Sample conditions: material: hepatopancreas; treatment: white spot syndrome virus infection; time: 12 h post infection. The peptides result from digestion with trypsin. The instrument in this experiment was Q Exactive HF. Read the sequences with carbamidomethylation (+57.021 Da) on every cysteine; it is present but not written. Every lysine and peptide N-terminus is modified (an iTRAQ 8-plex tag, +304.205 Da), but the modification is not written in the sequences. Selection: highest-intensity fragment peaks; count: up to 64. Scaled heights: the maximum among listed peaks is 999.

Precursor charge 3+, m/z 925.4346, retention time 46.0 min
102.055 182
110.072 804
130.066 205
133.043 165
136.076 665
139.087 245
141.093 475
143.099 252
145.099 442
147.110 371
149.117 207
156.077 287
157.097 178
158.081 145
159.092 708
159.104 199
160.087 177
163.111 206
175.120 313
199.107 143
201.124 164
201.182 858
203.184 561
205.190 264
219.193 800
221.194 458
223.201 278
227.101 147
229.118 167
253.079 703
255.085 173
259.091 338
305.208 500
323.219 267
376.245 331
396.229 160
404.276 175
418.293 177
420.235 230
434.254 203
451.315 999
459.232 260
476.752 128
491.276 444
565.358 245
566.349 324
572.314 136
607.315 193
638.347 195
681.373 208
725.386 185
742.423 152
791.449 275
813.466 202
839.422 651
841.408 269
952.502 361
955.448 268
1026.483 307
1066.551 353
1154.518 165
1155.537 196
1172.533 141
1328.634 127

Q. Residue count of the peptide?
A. Peptide length = 19 residues.

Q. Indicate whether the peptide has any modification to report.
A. No, there is none to report.

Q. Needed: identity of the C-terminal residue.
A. K, that is, lysine.

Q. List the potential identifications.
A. ADFSNINFDSGFEANCDDK, near certain, 99%

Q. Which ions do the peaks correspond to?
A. 102.055 -> immonium E, 133.043 -> immonium C(cam), 376.245 -> b1, 451.315 -> y1, 491.276 -> b2, 566.349 -> y2, 638.347 -> b3, 681.373 -> y3, 725.386 -> b4, 839.422 -> b5, 841.408 -> y4, 952.502 -> b6, 955.448 -> y5, 1026.483 -> y6, 1066.551 -> b7, 1155.537 -> y7, 1328.634 -> b9

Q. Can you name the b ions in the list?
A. b1, b2, b3, b4, b5, b6, b7 and b9.

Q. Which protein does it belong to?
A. Putative serine/threonine-protein phosphatase 6 regulatory subunit 3 isoform X1 (C7M84_021486, A0A3R7PVR4), residues 663 to 681.